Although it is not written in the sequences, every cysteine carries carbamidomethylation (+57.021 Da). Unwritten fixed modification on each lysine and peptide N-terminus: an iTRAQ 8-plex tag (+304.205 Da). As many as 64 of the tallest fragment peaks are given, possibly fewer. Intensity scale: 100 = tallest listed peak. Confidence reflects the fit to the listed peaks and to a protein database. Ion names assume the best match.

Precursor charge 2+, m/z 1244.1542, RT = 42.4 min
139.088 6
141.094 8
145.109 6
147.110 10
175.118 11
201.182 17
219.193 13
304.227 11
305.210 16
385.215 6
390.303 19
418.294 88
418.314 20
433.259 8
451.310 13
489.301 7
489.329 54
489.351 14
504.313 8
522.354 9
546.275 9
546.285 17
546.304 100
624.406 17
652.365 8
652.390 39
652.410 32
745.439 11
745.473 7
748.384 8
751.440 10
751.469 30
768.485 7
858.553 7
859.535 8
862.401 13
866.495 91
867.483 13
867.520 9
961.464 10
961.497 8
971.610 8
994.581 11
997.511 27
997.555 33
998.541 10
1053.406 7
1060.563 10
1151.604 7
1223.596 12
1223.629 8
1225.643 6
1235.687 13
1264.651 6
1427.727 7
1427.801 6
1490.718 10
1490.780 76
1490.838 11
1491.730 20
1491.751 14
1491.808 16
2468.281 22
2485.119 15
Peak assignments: 546.30 [y5+], 866.50 [b5+], 418.29 [b1+], 1490.78 [y14+], 489.33 [b2+], 652.39 [b3+], 751.47 [b4+], 390.30 [a1+], 624.41 [a3+], 305.21 [tag ion], 862.40 [y8+], 1223.60 [y11+], 175.12 [y1+], 961.46 [y9+], 1151.60 [b8+], 1427.73 [b10+], 385.22 [y3-NH3+]
Peptide candidates: {"IAYVDMPGIYVVNSDGSNLR": "99%"}
Elemental formula: C103[13C]7H175N28[15N]O34S
Mass error: +6.3 ppm
Share of listed intensity explained: 52%
Cleavages seen: 13 of 19
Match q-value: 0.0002
Observed mass: 2486.294 Da
Stretches of unproven order: P7-G8, N13-D15, G16-L19
Another precursor seems to contribute: QALQLLQDNYPEFVAK [z=2] - 522.35 [y2+], 768.49 [y4+], 971.61 [b6+], 994.58 [y6+], 1491.81 [b10+]

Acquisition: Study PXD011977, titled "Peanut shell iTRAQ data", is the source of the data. The origin of the sample is Arachis hypogaea. Conditions of this sample: run type: fraction series; material: shell; extract: high-pH reversed-phase peptide fraction; itraq channels: mixed treatment conditions. Enzyme used for proteolysis: trypsin. Instrument: TripleTOF 5600.